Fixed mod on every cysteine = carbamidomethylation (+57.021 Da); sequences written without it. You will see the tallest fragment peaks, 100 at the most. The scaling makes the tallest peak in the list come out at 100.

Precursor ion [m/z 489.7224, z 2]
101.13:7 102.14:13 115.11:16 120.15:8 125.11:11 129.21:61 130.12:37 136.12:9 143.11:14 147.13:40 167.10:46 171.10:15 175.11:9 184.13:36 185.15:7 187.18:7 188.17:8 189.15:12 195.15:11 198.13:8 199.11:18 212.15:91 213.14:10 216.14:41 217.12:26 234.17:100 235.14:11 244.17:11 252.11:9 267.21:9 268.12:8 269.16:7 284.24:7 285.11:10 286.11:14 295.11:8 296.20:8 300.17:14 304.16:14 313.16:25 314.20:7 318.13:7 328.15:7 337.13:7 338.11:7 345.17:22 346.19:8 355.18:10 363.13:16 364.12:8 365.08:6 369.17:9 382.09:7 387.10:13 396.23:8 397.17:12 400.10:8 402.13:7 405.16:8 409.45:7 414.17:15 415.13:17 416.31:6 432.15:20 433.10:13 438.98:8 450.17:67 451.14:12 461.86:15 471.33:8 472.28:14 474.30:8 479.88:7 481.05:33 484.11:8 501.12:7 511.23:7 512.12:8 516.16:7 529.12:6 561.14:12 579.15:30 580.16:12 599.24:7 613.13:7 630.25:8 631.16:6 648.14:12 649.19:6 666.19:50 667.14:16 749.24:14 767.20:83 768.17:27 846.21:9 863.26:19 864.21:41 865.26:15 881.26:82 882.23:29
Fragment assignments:
129.21	y1-H2O
147.13	y1
212.15	b2-H2O
234.17	y2
345.17	y3-H2O
363.13	y3
450.17	y4
451.14	y4 M+1
481.05	precursor-H2O++
511.23	b5-H2O
512.12	b5-NH3
529.12	b5
599.24	b6-NH3
749.24	y7
864.21	y8
865.26	y8 M+1
Peptide candidates:
1. NN(+0.98)EGISQ(+0.98)SK | 70%
2. N(+0.98)NEGISQ(+0.98)SK | 25%
Precursor neutral mass: 977.430 Da

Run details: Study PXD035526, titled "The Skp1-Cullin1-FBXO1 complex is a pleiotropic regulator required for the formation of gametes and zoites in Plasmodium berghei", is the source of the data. The sample was prepared from Plasmodium berghei anka. Sample conditions: strain: ANKA; extract: anti-HA co-immunoprecipitation. Expect fragment mass errors of up to 0.5 m/z.